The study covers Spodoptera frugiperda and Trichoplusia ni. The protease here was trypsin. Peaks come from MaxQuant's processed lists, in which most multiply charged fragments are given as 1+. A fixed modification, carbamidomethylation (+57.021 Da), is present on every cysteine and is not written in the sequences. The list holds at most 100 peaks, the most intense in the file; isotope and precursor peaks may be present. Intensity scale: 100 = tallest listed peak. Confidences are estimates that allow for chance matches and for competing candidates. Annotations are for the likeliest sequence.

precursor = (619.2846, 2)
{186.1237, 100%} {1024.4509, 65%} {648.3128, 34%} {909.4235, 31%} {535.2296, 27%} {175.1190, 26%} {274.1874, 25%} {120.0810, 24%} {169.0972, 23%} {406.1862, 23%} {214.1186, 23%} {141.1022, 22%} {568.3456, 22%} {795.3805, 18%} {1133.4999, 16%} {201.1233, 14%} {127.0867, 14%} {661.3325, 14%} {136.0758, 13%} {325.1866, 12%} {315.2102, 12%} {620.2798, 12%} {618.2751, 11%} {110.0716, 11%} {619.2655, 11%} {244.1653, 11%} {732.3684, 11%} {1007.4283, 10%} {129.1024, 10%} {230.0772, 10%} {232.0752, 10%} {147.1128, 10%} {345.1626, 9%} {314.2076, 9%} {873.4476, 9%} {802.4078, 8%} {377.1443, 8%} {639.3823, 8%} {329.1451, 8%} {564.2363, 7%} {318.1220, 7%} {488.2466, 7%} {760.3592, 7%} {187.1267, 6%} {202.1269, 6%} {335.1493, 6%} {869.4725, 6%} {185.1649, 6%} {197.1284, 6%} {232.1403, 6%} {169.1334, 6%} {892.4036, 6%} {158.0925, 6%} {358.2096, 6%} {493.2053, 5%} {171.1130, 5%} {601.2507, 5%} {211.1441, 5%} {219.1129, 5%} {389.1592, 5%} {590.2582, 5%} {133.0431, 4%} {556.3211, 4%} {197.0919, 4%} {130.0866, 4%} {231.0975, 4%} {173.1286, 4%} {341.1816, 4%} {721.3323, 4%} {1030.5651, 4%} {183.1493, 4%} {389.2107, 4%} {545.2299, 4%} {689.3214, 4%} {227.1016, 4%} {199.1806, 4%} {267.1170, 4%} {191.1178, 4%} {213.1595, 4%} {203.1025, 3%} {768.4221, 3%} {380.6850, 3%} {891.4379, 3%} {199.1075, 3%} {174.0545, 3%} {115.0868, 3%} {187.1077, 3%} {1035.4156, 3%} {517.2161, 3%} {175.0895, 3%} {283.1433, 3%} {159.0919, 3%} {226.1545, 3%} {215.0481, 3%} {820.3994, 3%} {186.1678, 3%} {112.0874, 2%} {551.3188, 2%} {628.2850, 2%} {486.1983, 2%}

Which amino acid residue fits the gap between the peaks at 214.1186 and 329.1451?
A residue mass of 115.0269, that of aspartate (D), matches the observed gap of 115.0265.

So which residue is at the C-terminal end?
R (arginine).

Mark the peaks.
y(1): 175.1190
y(2): 335.1493
y(3): 406.1862
y(4): 535.2296
y(5): 648.3128
y(6): 795.3805
y(7): 909.4235
y(8): 1024.4509
b(2): 214.1186
b(3): 329.1451
b(5): 590.2582
y(1)-NH3: 158.0925
y(2)-NH3: 318.1220
y(3)-NH3: 389.1592
y(4)-H2O: 517.2161
y(7)-NH3: 892.4036
y(8)-NH3: 1007.4283
b(2)-NH3: 197.0919
a(2): 186.1237
internal DN: 230.0772
internal AC: 232.0752
internal DNF: 377.1443
R-NH3 immonium: 112.0874
F immonium: 120.0810
C(cam) immonium: 133.0431
a(2) M+1: 187.1267

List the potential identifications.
{"NVDNFLEACR": "99%"}